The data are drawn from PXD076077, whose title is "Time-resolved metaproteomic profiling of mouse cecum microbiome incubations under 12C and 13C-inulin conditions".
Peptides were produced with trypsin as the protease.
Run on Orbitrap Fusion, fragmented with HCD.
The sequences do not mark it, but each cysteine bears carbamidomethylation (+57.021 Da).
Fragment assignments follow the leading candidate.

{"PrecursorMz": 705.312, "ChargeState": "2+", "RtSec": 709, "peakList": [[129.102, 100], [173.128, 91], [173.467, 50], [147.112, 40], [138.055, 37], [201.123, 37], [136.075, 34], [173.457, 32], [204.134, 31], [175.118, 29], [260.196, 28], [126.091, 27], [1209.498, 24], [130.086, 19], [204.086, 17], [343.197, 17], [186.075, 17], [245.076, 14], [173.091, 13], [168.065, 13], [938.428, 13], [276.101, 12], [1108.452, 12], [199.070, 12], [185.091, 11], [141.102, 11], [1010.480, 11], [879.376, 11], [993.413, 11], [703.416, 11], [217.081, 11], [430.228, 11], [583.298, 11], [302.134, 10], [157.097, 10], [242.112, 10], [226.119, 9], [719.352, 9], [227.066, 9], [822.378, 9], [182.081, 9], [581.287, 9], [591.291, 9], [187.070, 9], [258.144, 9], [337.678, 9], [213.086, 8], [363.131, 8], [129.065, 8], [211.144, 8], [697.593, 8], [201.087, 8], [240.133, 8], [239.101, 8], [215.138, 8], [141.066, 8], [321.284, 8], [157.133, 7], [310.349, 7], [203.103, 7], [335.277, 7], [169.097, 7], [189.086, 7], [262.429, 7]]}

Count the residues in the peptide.
Residues: 12.

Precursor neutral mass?
Mass (neutral) 1408.609 Da, computed as (m/z − 1.00728) × 2.

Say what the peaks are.
147.112 is y1; 204.134 is y2; 591.291 is y5; 719.352 is y6; 879.376 is y7; 993.413 is y8; 1108.452 is y9; 1209.498 is y10; 201.123 is b2; 129.102 is y1-H2O; 130.086 is y1-NH3; 173.128 is a2

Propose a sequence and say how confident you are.
TVTDNCQNCLGK
Estimated confidence: secure
Other candidates: n/a

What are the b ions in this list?
b2.